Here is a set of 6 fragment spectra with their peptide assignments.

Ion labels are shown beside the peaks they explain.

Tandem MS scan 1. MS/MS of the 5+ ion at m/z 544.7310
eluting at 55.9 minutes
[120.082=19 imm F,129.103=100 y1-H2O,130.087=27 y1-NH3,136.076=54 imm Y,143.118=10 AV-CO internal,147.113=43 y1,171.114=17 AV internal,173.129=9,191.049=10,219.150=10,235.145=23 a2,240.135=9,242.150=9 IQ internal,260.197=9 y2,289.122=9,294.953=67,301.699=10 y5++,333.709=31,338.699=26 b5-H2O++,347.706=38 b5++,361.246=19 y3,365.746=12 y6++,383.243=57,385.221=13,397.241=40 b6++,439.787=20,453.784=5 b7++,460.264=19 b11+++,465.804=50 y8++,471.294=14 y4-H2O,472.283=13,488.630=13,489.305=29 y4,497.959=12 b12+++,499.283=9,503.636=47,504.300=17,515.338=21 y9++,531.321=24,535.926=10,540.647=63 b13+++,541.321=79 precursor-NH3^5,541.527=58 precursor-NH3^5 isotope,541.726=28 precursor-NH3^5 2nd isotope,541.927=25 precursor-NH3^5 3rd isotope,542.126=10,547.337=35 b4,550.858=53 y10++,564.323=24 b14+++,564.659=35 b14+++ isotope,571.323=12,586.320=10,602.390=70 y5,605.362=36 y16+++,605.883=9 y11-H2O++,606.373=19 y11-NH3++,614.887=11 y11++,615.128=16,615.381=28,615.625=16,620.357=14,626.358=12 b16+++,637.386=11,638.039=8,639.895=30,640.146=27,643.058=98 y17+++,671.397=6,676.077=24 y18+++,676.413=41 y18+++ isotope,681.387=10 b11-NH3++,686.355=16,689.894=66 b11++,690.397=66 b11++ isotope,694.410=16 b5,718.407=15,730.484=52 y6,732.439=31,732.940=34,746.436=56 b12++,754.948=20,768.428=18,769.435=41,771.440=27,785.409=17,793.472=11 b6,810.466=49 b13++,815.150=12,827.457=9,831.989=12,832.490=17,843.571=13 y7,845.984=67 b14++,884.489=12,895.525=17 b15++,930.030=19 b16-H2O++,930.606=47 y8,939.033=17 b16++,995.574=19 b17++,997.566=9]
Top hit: YVRKFVLMRANIQAVSLKIQTLK
ID confidence: 99%

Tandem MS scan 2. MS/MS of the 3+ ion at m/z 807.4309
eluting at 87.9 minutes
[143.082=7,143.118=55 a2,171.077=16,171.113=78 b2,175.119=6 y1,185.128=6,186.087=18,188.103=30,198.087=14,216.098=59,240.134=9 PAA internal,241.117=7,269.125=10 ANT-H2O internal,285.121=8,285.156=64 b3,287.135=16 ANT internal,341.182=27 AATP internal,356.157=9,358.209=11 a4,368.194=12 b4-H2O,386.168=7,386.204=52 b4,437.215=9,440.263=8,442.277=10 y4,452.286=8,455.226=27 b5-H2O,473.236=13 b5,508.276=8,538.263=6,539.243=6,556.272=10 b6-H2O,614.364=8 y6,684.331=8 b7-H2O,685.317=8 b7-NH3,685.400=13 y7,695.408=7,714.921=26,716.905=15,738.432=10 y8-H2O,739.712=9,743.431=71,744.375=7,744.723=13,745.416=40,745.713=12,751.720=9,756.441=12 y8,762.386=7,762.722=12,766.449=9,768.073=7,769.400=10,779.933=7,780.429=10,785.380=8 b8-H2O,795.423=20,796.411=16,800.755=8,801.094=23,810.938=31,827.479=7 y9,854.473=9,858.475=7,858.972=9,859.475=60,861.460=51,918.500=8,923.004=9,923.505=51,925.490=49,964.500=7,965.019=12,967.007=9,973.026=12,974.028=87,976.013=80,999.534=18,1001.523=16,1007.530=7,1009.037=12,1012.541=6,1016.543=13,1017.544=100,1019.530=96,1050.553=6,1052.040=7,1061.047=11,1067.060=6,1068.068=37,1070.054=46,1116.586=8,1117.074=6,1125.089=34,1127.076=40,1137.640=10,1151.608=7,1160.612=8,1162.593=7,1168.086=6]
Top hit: VANTSTQTVGPRPAAAAAAAATPAVR
ID confidence: 90%

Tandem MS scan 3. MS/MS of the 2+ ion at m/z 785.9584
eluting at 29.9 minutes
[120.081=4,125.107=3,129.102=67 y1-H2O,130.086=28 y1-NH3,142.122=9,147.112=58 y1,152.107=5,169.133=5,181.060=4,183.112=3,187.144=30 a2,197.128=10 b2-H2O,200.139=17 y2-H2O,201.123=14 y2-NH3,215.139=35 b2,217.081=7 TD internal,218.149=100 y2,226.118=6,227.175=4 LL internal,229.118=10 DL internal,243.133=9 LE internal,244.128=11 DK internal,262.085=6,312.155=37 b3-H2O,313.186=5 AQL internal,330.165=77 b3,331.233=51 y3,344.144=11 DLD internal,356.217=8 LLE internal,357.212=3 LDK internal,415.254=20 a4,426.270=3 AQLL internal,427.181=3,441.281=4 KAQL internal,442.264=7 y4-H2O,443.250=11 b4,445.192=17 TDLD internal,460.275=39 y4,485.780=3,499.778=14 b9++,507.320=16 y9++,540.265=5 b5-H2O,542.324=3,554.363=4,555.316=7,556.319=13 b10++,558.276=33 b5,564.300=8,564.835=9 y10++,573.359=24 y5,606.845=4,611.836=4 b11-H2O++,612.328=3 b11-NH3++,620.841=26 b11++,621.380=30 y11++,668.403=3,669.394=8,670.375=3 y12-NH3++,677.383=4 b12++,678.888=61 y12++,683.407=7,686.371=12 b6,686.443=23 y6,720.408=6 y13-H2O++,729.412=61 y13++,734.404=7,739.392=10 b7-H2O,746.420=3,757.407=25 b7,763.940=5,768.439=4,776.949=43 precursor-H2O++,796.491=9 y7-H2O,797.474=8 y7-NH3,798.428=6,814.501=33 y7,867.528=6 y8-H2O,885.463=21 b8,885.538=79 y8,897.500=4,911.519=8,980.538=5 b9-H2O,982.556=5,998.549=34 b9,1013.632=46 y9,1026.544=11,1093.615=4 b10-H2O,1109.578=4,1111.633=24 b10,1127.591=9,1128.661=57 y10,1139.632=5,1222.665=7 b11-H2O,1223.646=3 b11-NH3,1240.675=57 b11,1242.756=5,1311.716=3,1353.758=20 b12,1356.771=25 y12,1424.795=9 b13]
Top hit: LTDLDKAQLLEIAK
ID confidence: 99%

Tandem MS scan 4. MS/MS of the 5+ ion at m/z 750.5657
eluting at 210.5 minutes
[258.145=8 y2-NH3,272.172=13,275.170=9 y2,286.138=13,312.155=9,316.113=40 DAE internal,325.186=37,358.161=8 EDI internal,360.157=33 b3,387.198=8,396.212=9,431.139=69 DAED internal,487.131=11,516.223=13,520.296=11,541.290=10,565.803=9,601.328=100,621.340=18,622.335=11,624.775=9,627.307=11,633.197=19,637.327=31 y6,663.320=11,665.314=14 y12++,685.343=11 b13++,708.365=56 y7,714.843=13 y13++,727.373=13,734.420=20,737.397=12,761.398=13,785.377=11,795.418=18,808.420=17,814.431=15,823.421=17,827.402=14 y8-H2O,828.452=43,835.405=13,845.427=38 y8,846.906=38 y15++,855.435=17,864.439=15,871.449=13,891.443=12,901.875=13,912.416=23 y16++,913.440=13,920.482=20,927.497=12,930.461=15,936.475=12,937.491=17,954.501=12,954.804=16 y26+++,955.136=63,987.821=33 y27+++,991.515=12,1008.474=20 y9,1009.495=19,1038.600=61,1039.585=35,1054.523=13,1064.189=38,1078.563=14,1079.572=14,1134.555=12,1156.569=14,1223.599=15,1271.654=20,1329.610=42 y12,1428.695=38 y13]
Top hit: MLDAEDIVGTARPDEKAIMTYVSSFYHAFSGAQK
ID confidence: 90%

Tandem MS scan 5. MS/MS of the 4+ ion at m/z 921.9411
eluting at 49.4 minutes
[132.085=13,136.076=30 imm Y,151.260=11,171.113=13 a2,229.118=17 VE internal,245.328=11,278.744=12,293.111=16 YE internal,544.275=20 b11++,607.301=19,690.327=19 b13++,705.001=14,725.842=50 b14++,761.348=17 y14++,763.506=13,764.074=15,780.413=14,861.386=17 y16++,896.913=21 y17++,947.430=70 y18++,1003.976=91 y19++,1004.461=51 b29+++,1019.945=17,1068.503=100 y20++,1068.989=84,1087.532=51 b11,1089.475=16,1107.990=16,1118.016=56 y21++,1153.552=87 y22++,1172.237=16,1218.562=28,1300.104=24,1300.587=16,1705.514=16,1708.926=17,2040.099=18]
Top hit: TPASKIASEMAYEAVELTAAEMRGTGEESREGGQK
ID confidence: 90%

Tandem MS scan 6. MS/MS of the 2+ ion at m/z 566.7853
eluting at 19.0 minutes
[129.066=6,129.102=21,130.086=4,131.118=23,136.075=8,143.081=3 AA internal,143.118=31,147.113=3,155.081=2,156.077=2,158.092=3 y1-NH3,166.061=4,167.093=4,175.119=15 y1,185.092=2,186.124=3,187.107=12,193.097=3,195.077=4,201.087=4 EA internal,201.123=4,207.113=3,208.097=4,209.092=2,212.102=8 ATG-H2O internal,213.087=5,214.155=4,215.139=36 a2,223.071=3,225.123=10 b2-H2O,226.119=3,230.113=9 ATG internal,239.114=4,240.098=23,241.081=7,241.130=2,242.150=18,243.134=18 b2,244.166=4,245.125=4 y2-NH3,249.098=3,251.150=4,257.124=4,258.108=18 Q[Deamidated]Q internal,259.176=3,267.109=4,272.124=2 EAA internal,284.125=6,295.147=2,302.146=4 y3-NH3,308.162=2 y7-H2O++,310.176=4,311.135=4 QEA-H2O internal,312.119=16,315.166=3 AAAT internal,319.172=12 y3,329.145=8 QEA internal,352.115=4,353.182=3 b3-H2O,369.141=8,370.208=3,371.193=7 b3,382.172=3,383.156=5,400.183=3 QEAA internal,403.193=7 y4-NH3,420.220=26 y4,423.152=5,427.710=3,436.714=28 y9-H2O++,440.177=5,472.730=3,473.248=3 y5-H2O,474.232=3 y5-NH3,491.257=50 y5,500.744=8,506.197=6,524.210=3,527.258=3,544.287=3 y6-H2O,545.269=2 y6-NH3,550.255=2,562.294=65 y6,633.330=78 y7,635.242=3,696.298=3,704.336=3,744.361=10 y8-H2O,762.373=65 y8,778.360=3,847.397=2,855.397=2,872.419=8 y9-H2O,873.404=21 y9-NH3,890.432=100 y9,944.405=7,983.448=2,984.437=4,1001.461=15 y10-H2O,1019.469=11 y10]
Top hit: LQ[Deamidated]QEAAATGSR
ID confidence: 95%

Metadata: Organism of origin: Homo sapiens. The protease used was trypsin. Precursors were fragmented using HCD.